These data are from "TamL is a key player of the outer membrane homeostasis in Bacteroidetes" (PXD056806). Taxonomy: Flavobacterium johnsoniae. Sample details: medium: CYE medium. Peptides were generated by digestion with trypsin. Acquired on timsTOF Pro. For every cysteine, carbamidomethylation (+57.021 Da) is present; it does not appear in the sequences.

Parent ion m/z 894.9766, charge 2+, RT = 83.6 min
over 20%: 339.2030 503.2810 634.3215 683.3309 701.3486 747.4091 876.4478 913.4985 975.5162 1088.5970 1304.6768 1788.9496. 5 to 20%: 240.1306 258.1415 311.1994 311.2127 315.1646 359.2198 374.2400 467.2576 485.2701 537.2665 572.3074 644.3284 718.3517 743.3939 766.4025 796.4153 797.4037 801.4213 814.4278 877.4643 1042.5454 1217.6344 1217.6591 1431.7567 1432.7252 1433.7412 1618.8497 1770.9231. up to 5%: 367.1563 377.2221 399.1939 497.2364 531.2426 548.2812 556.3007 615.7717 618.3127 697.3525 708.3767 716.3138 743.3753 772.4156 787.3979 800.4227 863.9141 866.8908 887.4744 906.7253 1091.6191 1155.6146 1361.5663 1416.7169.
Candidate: GISVQSELVEIMENIK
Confidence: 0.99
Alternative assignments: -
Mass error: +2.7 ppm | Intensity explained: 62% | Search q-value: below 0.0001 | Taxon: Flavobacterium johnsoniae | Precursor neutral mass: 1787.939 Da | Order not fixed by the main ion series: G1-I2, N14-K16
Labelled peaks:
240.1306	b3-H2O
258.1415	b3
315.1646	int. SVQ
339.2030	b4-H2O
374.2400	y3
467.2576	b5-H2O
485.2701	b5
503.2810	y4
572.3074	b6
634.3215	y5
644.3284	y11-NH3²⁺
683.3309	b7-H2O
701.3486	b7
747.4091	y6
766.4025	y13²⁺
796.4153	b8-H2O
797.4037	b8-NH3
814.4278	b8
876.4478	y7
913.4985	b9
975.5162	y8
1042.5454	b10
1088.5970	y9
1155.6146	b11
1217.6344	y10
1304.6768	y11
1432.7252	y12
1618.8497	y14